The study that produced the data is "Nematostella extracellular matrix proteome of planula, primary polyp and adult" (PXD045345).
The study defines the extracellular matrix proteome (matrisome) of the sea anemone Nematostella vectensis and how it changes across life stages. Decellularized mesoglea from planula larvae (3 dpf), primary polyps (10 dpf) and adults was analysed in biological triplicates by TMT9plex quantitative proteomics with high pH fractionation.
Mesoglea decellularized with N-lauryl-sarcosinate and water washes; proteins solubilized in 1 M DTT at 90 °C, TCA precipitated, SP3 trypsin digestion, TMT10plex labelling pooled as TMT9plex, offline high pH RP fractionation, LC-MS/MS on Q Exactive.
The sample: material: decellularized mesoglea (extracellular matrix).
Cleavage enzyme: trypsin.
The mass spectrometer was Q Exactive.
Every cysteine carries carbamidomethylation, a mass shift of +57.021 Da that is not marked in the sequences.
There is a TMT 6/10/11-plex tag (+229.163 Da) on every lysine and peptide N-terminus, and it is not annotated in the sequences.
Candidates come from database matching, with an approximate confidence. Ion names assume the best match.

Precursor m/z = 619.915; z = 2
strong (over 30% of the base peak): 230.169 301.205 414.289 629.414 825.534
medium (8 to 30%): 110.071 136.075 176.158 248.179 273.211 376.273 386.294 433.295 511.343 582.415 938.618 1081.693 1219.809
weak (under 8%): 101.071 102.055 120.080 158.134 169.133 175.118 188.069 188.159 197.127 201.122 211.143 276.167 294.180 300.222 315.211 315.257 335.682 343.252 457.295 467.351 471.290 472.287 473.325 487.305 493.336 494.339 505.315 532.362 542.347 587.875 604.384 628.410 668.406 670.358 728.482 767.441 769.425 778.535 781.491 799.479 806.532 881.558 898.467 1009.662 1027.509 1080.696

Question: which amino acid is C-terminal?
Lysine (K).

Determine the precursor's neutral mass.
Take the m/z, subtract 1.00728, multiply what remains by 2, and you get 1237.815 Da.

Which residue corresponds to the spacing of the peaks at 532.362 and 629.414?
It works out to 97.052, which fits proline (P) (residue mass 97.053).

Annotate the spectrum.
376.273 y1 +K
433.295 y2 +G
532.362 y3 +V
629.414 y4 +P
315.211 y4++
728.482 y5 +V
825.534 y6 +P
938.618 y7 +L
301.205 b1 +A
414.289 b2 +L
511.343 b3 +P
806.532 b6 +VPV
273.211 a1
386.294 a2
778.535 a6
169.133 internal-PV-CO
197.127 internal-PV
211.143 internal-LP
294.180 internal-PVP
230.169 tag ion

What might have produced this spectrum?
  ALPVPVGK: 0.99

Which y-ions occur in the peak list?
y1, y2, y3, y4, y5, y6 and y7.